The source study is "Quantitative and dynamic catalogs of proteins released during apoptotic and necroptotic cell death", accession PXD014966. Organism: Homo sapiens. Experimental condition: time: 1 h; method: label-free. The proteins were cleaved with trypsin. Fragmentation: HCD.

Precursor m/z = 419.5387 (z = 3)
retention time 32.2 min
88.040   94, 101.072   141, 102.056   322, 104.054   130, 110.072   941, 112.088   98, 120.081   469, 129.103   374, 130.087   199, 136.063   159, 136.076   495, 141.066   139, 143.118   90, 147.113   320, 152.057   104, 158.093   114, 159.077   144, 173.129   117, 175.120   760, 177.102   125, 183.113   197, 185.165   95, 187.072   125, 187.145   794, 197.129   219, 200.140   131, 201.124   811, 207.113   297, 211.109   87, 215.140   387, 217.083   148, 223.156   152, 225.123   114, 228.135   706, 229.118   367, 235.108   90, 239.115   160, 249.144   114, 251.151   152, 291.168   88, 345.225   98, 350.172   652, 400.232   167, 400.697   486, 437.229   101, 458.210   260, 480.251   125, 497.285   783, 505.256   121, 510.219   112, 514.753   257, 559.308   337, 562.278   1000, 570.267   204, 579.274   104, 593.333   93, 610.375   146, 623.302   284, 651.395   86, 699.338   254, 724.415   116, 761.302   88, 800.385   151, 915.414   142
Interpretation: VELDTHGC[+57.0215]GLR
Chance of being right: 0.99
Modified residues: carbamidomethylation on C8
Share of listed intensity explained: 46%
Bonds covered: 9 of 10
Species: Homo sapiens
Measured neutral mass: 1255.594 Da
Assignments:
88.040   94 imm D, 101.072   141 n/a, 102.056   322 imm E, 104.054   130 n/a, 110.072   941 imm H, 112.088   98 imm R-NH3, 120.081   469 n/a, 129.103   374 n/a, 130.087   199 n/a, 136.063   159 n/a, 136.076   495 n/a, 141.066   139 n/a, 143.118   90 n/a, 147.113   320 n/a, 152.057   104 n/a, 158.093   114 y1-NH3, 159.077   144 n/a, 173.129   117 n/a, 175.120   760 y1, 177.102   125 n/a, 183.113   197 n/a, 185.165   95 n/a, 187.072   125 n/a, 187.145   794 n/a, 197.129   219 n/a, 200.140   131 n/a, 201.124   811 a2, 207.113   297 n/a, 211.109   87 b2-H2O, 215.140   387 n/a, 217.083   148 int(DT), 223.156   152 n/a, 225.123   114 n/a, 228.135   706 n/a, 229.118   367 b2, 235.108   90 n/a, 239.115   160 int(TH), 249.144   114 n/a, 251.151   152 n/a, 291.168   88 n/a, 345.225   98 y3, 350.172   652 y6(2+), 400.232   167 n/a, 400.697   486 y7(2+), 437.229   101 n/a, 458.210   260 y8(2+), 480.251   125 n/a, 497.285   783 n/a, 505.256   121 y4, 510.219   112 n/a, 514.753   257 y9(2+), 559.308   337 n/a, 562.278   1000 y5, 570.267   204 y10-H2O(2+), 579.274   104 y10(2+), 593.333   93 n/a, 610.375   146 n/a, 623.302   284 n/a, 651.395   86 n/a, 699.338   254 y6, 724.415   116 n/a, 761.302   88 n/a, 800.385   151 y7, 915.414   142 y8